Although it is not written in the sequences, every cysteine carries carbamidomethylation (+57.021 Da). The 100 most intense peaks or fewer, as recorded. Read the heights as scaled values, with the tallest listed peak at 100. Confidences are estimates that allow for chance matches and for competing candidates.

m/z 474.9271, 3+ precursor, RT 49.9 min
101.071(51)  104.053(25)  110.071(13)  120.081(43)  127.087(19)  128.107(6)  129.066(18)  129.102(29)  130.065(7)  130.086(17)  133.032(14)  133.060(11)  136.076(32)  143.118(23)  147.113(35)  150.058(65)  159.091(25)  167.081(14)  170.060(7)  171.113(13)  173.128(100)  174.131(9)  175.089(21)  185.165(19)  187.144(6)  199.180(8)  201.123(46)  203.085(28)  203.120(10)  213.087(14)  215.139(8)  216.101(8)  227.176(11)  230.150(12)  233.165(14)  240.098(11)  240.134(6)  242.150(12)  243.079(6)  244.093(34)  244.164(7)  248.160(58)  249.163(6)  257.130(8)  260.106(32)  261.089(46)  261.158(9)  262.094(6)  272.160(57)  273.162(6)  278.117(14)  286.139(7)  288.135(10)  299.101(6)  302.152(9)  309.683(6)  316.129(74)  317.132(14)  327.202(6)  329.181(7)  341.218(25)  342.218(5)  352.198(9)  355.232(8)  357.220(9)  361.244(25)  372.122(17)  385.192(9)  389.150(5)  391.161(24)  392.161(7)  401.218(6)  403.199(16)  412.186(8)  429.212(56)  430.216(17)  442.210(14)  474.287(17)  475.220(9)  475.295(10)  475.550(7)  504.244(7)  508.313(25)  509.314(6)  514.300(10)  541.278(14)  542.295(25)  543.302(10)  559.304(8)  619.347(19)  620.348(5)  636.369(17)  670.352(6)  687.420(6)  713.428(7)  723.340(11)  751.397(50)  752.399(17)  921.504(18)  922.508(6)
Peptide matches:
  TVAMVGLDQFITK | confident, 99%
Modifications: none; Monoisotopic mass: 1421.7588 Da; Mass error: +0.4 ppm; Matched intensity: 44%; Neutral mass: 1421.759 Da; Cleavage: one end was not made by the enzyme; Stretches of unproven order: T1-V2, G6-L7
Marked peaks: 173.128 (a2); 248.160 (y2); 272.160 (b3); 101.071 (Imm-Q); 751.397 (y6); 201.123 (b2); 120.081 (Imm-F); 147.113 (y1); 129.102 (y1-H2O); 104.053 (Imm-M); 508.313 (y4); 361.244 (y3); 391.161 (int. DQF); 619.347 (y5-NH3); 921.504 (y8); 752.399 (y6+i); 636.369 (y5); 130.086 (y1-NH3); 403.199 (b4); 541.278 (b6-H2O); 230.150 (y2-H2O); 288.135 (int. MVG); 385.192 (b4-H2O); 174.131 (a2+i); 302.152 (int. VAM); 286.139 (int. GLD); 392.161 (int. DQF+i); 504.244 (int. LDQF); 244.164 (a3); 273.162 (b3+i); 922.508 (y8+i); 249.163 (y2+i); 509.314 (y4+i); 401.218 (int. VAMV); 309.683 (y5-H2O^2); 620.348 (y5-NH3+i)

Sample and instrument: organism=Arabidopsis thaliana. Sample conditions: material: anthers; time: flower stage 12-15; genotype: wild type; extract: anti-FLAG immunoprecipitation. Cleaved with trypsin. Recorded with HCD fragmentation (instrument: LTQ).